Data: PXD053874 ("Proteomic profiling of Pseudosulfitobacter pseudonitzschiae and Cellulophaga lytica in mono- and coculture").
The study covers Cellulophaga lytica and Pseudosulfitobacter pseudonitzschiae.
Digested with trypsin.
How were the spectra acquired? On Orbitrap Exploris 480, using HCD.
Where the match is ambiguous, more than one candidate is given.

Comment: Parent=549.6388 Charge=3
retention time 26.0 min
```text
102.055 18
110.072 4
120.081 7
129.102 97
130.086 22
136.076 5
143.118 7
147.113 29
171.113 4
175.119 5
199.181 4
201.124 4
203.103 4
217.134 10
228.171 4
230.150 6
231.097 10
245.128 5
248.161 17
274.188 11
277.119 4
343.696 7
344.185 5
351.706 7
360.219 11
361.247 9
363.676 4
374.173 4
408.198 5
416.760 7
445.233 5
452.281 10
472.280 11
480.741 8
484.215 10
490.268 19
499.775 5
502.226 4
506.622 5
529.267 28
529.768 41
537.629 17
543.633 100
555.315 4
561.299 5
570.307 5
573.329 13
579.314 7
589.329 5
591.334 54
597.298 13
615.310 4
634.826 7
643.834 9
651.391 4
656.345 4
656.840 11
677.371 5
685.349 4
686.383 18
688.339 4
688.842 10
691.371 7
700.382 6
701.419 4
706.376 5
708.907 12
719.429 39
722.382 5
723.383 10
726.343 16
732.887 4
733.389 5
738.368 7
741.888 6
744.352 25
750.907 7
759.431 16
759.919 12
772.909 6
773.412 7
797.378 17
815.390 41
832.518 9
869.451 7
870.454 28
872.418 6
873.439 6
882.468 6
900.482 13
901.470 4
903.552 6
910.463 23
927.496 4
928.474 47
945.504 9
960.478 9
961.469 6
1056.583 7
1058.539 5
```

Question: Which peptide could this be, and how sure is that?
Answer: ETDRLEALKTELTK
Probability: 99%
Alternatives: none close

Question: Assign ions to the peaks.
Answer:
- a1, 102.055
- y1-H2O, 129.102
- y1-NH3, 130.086
- y1, 147.113
- a2, 203.103
- y2-H2O, 230.150
- b2, 231.097
- y2, 248.161
- y6-NH3 2+, 351.706
- y6 2+, 360.219
- y3, 361.247
- b6-H2O 2+, 363.676
- b7 2+, 408.198
- y7 2+, 416.760
- y8 2+, 452.281
- y4-H2O, 472.280
- b4-H2O, 484.215
- b4, 502.226
- y13 3+, 506.622
- parent-H2O 3+, 543.633
- b10-H2O 2+, 570.307
- y5-H2O, 573.329
- b10 2+, 579.314
- y5, 591.334
- b5-H2O, 597.298
- b5, 615.310
- b11-H2O 2+, 634.826
- b11 2+, 643.834
- y11 2+, 651.391
- b12-H2O 2+, 691.371
- b12 2+, 700.382
- y6-H2O, 701.419
- y12 2+, 708.907
- y6, 719.429
- b6-H2O, 726.343
- b13-H2O 2+, 741.888
- b6, 744.352
- y13 2+, 759.431
- b7-H2O, 797.378
- b7, 815.390
- y7, 832.518
- a8, 900.482
- y8, 903.552
- b8-H2O, 910.463
- b8, 928.474